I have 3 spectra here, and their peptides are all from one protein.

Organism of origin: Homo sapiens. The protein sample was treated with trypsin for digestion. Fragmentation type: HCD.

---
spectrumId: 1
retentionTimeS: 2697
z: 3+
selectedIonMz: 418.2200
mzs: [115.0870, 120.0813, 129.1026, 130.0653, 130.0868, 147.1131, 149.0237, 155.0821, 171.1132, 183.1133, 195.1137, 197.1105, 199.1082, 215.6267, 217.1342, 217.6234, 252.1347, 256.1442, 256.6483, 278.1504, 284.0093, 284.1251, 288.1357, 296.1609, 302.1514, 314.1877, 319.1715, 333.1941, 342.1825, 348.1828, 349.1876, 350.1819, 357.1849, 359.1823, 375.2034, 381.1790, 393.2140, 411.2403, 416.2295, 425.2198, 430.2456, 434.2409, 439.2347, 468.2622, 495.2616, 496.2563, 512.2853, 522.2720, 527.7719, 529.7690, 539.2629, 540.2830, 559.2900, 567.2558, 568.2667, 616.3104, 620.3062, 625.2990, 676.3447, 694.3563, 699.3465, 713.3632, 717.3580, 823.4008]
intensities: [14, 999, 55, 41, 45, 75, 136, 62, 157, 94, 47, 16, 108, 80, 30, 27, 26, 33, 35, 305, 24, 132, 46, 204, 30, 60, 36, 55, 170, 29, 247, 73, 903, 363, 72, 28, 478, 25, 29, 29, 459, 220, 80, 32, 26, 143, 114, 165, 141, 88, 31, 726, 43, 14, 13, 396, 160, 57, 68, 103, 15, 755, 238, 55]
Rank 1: TPPPFPGEPWK (prob. 0.85); alternatively other (prob. 0.15)
Assignments:
  120.08 immonium F
  129.10 y(1)-H2O
  130.09 y(1)-NH3
  147.11 y(1)
  155.08 internal-PG
  171.11 a(2)
  195.11 internal-PP
  199.11 b(2)
  215.63 y(3)^2+
  278.15 b(3)-H2O
  284.13 internal-PGE
  296.16 b(3)
  302.15 internal-FPG
  333.19 y(2)
  342.18 internal-PPF
  348.18 y(6)-H2O^2+
  357.18 y(6)^2+
  375.20 b(4)-H2O
  381.18 internal-PGEP
  393.21 b(4)
  430.25 y(3)
  439.23 internal-PPPF
  496.26 internal-PPFPG
  512.29 a(5)
  522.27 b(5)-H2O
  527.77 y(9)^2+
  540.28 b(5)
  559.29 y(4)
  567.26 internal-PGEPW
  616.31 y(5)
  625.30 internal-PPFPGE
  676.34 b(7)-H2O
  694.36 b(7)
  713.36 y(6)
  823.40 b(8)

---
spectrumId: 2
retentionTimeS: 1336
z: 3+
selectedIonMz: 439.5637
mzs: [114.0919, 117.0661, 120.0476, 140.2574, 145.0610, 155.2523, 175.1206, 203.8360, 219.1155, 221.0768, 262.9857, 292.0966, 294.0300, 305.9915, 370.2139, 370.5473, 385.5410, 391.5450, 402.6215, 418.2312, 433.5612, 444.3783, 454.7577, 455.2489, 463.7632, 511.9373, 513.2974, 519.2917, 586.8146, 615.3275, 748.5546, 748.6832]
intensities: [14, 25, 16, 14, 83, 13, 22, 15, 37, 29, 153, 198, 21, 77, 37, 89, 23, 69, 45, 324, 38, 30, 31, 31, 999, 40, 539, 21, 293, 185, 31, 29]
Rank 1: SGM(+15.99)VPRGPTATAR (prob. 0.99)
Assignments:
  117.07 a(2)
  145.06 b(2)
  175.12 y(1)
  292.10 b(3)
  391.55 y(11)^3+
  418.23 parent-CH4SO^3+
  433.56 parent-H2O^3+
  454.76 y(9)-H2O^2+
  455.25 y(9)-NH3^2+
  463.76 y(9)^2+
  513.30 y(10)^2+
  519.29 y(5)
  586.81 y(11)^2+
  615.33 y(12)^2+

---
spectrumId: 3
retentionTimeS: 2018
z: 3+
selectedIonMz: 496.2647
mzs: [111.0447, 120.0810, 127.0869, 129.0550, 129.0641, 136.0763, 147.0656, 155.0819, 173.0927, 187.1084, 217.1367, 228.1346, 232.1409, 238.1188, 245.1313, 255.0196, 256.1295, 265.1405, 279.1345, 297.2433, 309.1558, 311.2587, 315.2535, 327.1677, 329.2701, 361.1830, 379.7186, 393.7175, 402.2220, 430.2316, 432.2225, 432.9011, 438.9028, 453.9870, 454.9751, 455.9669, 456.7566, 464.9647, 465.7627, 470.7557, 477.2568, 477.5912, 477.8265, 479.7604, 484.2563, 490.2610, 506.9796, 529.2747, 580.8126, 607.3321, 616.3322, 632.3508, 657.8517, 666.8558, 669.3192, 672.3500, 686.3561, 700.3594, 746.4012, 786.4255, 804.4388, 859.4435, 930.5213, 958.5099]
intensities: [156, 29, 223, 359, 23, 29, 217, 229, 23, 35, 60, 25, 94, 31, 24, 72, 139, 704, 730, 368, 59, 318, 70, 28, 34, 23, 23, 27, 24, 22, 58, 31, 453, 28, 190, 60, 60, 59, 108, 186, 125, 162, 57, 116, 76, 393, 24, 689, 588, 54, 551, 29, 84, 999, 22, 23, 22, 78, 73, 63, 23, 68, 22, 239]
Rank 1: GPTATARFGVPAEGR (prob. 0.99)
Assignments:
  120.08 immonium F
  127.09 a(2)
  155.08 b(2)
  173.09 internal-TA
  228.13 a(3)
  232.14 y(2)
  238.12 b(3)-H2O
  256.13 b(3)
  265.14 y(5)^2+
  309.16 b(4)-H2O
  327.17 b(4)
  361.18 y(3)
  432.22 y(4)
  470.76 b(10)-H2O^2+
  477.26 y(14)^3+
  477.59 y(14)^3+ 13C
  479.76 b(10)^2+
  490.26 parent-H2O^3+
  529.27 y(5)
  580.81 y(11)^2+
  607.33 y(12)-H2O^2+
  616.33 y(12)^2+
  657.85 y(13)-H2O^2+
  666.86 y(13)^2+
  859.44 b(9)
  930.52 a(10)
  958.51 b(10)

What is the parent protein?
Heat shock protein beta-8 (HSPB8, Q9UJY1).

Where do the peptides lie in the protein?
SGMVPRGPTATAR (66-78), GPTATARFGVPAEGR (72-86), TPPPFPGEPWK (87-97).

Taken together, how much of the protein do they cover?
Sequence coverage is 16% (32 of 196 residues).